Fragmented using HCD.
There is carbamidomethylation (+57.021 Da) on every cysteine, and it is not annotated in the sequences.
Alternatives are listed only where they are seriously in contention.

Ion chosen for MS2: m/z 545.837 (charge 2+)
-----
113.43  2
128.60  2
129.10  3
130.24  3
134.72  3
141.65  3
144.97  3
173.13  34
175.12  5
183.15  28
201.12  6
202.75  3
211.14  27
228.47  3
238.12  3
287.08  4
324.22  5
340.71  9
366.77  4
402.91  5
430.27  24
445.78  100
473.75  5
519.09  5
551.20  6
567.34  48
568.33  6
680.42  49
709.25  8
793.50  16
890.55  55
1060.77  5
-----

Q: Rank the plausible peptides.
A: TVPLLHAAIR
ID confidence: high

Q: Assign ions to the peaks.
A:
173.13 → a2
175.12 → y1
183.15 → internal PL-CO
201.12 → b2
211.14 → internal PL
324.22 → internal PLL
340.71 → y6++
430.27 → y4
445.78 → y8++
567.34 → y5
680.42 → y6
793.50 → y7
890.55 → y8